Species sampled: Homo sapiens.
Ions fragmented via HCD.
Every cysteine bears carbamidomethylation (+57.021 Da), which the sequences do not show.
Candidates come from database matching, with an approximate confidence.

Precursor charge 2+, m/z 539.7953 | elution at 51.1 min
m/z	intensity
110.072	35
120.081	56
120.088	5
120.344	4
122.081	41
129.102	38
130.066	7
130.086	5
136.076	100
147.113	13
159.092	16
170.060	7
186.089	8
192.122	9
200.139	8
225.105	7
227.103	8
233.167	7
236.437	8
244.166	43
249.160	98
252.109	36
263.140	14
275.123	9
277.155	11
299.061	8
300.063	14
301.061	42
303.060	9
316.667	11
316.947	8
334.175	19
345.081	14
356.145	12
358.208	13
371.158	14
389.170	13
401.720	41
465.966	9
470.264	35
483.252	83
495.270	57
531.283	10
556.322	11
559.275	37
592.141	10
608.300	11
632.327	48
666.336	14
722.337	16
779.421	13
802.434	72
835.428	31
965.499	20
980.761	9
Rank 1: IYGLHHNPK - confident
Mass error: +3.8 ppm | Share of listed intensity explained: 61% | Backbone bonds with an ion: 8 of 8 | Neutral mass: 1077.576 Da | Residues whose order the peaks leave open: none
Ions assigned:
110.072	35	immonium H
120.081	56	?
120.088	5	?
120.344	4	?
122.081	41	?
129.102	38	y1-H2O
130.066	7	?
130.086	5	y1-NH3
136.076	100	immonium Y
147.113	13	y1
159.092	16	?
170.060	7	?
186.089	8	?
192.122	9	?
200.139	8	?
225.105	7	?
227.103	8	?
233.167	7	?
236.437	8	?
244.166	43	y2
249.160	98	a2
252.109	36	int HN
263.140	14	?
275.123	9	?
277.155	11	b2
299.061	8	?
300.063	14	?
301.061	42	?
303.060	9	?
316.667	11	y5²⁺
316.947	8	?
334.175	19	b3
345.081	14	?
356.145	12	?
358.208	13	y3
371.158	14	?
389.170	13	int HHN
401.720	41	y7²⁺
465.966	9	?
470.264	35	?
483.252	83	y8²⁺
495.270	57	y4
531.283	10	precursor-NH3²⁺
556.322	11	?
559.275	37	?
592.141	10	?
608.300	11	?
632.327	48	y5
666.336	14	?
722.337	16	?
779.421	13	?
802.434	72	y7
835.428	31	b7
965.499	20	y8
980.761	9	?